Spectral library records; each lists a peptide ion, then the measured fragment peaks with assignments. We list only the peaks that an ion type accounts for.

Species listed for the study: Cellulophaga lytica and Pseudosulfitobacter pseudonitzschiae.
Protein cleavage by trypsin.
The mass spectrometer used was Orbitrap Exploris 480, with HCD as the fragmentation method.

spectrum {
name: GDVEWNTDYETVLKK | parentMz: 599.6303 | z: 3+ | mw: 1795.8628
                   peak                     m/z  relative abundance [%]              annotation
                      1                  102.06                      10                  imm. E
                      2                  129.10                     100                y(1)-H2O
                      3                  130.09                      22                y(1)-NH3
                      4                  136.08                      23                  imm. Y
                      5                  147.11                      41                    y(1)
                      6                  159.09                      23                  imm. W
                      7                  173.06                      11                    b(2)
                      8                  272.12                      15                    b(3)
                      9                  275.21                      10                    y(2)
                     10                  605.82                      14                 y(10)²⁺
                     11                  690.35                      15             y(11)-NH3²⁺
                     12                  698.86                      20                 y(11)²⁺
                     13                  754.38                      14             y(12)-H2O²⁺
                     14                  763.38                      17                 y(12)²⁺
                     15                  880.52                      11                    y(7)
                     16                 1096.58                      15                    y(9)
                     17                 1210.64                      12                   y(10)
}
P(correct): 99%

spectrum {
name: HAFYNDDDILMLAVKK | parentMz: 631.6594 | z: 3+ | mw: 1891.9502
                   peak                     m/z  relative abundance [%]              annotation
                      1                  104.05                      12                  imm. M
                      2                  110.07                      18                  imm. H
                      3                  120.08                       7                  imm. F
                      4                  129.10                      37                y(1)-H2O
                      5                  130.09                       5                y(1)-NH3
                      6                  136.08                      11                  imm. Y
                      7                  147.11                       9                    y(1)
                      8                  181.11                       5                    a(2)
                      9                  209.10                      19                    b(2)
                     10                  217.14                       9          internal LM-CO
                     11                  228.17                       7             internal VK
                     12                  231.06                       5             internal DD
                     13                  245.13                       7             internal LM
                     14                  257.20                       4                y(2)-H2O
                     15                  275.21                      19                    y(2)
                     16                  316.17                      10            internal MLA
                     17                  338.16                       7                b(3)-H2O
                     18                  345.22                       5                  y(6)²⁺
                     19                  346.09                       5            internal DDD
                     20                  356.17                      17                    b(3)
                     21                  358.22                       3            internal ILM
                     22                  374.28                      12                    y(3)
                     23                  374.66                       4                  b(6)²⁺
                     24                  401.76                       7                  y(7)²⁺
                     25                  415.24                       7           internal MLAV
                     26                  429.25                       7           internal LMLA
                     27                  445.31                      22                    y(4)
                     28                  460.13                       4           internal NDDD
                     29                  481.17                       4              b(8)-NH3²⁺
                     30                  491.24                       3                    a(4)
                     31                  519.24                      18                    b(4)
                     32                  558.40                      37                    y(5)
                     33                  602.76                       4                 b(10)²⁺
                     34                  633.28                      16                    b(5)
                     35                  689.44                      62                    y(6)
                     36                  748.31                      11                    b(6)
                     37                  802.52                      59                    y(7)
                     38                  846.30                       5                b(7)-NH3
                     39                  863.33                      10                    b(7)
                     40                  915.61                       7                    y(8)
                     41                  960.35                       5                b(8)-H2O
                     42                  961.34                       6                b(8)-NH3
                     43                  978.36                     100                    b(8)
                     44                 1030.63                       6                    y(9)
                     45                 1063.44                       5                    a(9)
                     46                 1073.43                       3                b(9)-H2O
                     47                 1074.43                       4        b(9)-H2O isotope
                     48                 1091.44                      37                    b(9)
                     49                 1204.52                      11                   b(10)
                     50                 1335.58                       4                   b(11)
}
P(correct): 99%

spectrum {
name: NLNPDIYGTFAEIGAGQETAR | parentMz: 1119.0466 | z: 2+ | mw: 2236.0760
                   peak                     m/z  relative abundance [%]              annotation
                      1                  175.12                       9                    y(1)
                      2                  200.14                      29                    a(2)
                      3                  211.11                      13                b(2)-NH3
                      4                  212.10                      14             internal NP
                      5                  213.09                      21             internal PD
                      6                  228.13                      96                    b(2)
                      7                  246.16                       6                    y(2)
                      8                  325.15                      12                b(3)-NH3
                      9                  326.17                      29            internal PDI
                     10                  327.13                      14            internal NPD
                     11                  342.18                      38                    b(3)
                     12                  347.20                      10                    y(3)
                     13                  440.21                      23           internal LNPD
                     14                  461.24                      10           internal FAEI
                     15                  476.24                       8                    y(4)
                     16                  489.23                      14           internal PDIY
                     17                  537.23                      11                b(5)-NH3
                     18                  546.25                       5          internal PDIYG
                     19                  554.26                      17                    b(5)
                     20                  604.30                       9                    y(5)
                     21                  639.35                       8                    a(6)
                     22                  647.30                       6         internal PDIYGT
                     23                  650.32                      22                b(6)-NH3
                     24                  661.33                      30                    y(6)
                     25                  667.34                      18                    b(6)
                     26                  732.36                      19                    y(7)
                     27                  789.39                     100                    y(8)
                     28                  813.38                      11                b(7)-NH3
                     29                  830.40                      14                    b(7)
                     30                  902.47                      52                    y(9)
                     31                  939.46                      12             y(18)-H2O²⁺
                     32                  948.46                      31                 y(18)²⁺
                     33                  988.48                       6                    b(9)
                     34                  996.98                       6             y(19)-NH3²⁺
                     35                 1031.51                      47                   y(10)
                     36                 1102.55                      66                   y(11)
                     37                 1110.54                       6         precursor-NH3²⁺
                     38                 1249.62                      52                   y(12)
                     39                 1350.67                      26                   y(13)
                     40                 1389.68                       8               y(14)-H2O
                     41                 1407.69                      96                   y(14)
                     42                 1552.74                       6               y(15)-H2O
                     43                 1553.75                       7       y(15)-H2O isotope
                     44                 1570.75                      81                   y(15)
                     45                 1683.85                      11                   y(16)
}
P(correct): 99%

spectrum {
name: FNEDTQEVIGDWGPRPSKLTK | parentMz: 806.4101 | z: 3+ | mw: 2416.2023
                   peak                     m/z  relative abundance [%]              annotation
                      1                  120.08                     100                  imm. F
                      2                  129.10                      21                y(1)-H2O
                      3                  147.11                       7                    y(1)
                      4                  230.12                       7             internal TQ
                      5                  234.12                      11                    a(2)
                      6                  244.09                      12             internal NE
                      7                  245.09                      19                b(2)-NH3
                      8                  248.16                      14                    y(2)
                      9                  262.12                      57                    b(2)
                     10                  361.25                       7                    y(3)
                     11                  374.13                      13                b(3)-NH3
                     12                  391.16                      18                    b(3)
                     13                  474.18                       8           internal EDTQ
                     14                  489.16                       9                b(4)-NH3
                     15                  506.19                      13                    b(4)
                     16                  585.34                      40                 y(10)²⁺
                     17                  590.21                       9                b(5)-NH3
                     18                  607.23                       8                    b(5)
                     19                  642.86                       6                 y(11)²⁺
                     20                  671.37                      56                 y(12)²⁺
                     21                  718.91                       6             y(13)-H2O²⁺
                     22                  727.91                      63                 y(13)²⁺
                     23                  777.45                      54                 y(14)²⁺
                     24                  800.74                      10         precursor-NH3³⁺
                     25                  832.96                      15             y(15)-H2O²⁺
                     26                  841.97                      66                 y(15)²⁺
                     27                  896.99                       9             y(16)-H2O²⁺
                     28                  897.48                      30             y(16)-NH3²⁺
                     29                  906.00                      37                 y(16)²⁺
                     30                  926.58                       6                    y(8)
                     31                  947.52                       8             y(17)-H2O²⁺
                     32                  948.01                       7             y(17)-NH3²⁺
                     33                  956.52                      49                 y(17)²⁺
                     34                  983.60                       8                    y(9)
                     35                 1005.03                       9             y(18)-H2O²⁺
                     36                 1005.53                      15             y(18)-NH3²⁺
                     37                 1014.04                      51                 y(18)²⁺
                     38                 1070.05                      19             y(19)-NH3²⁺
                     39                 1078.56                      52                 y(19)²⁺
                     40                 1135.58                      11                 y(20)²⁺
                     41                 1169.68                      20                   y(10)
                     42                 1341.73                      19                   y(12)
                     43                 1454.82                      11                   y(13)
}
P(correct): 99%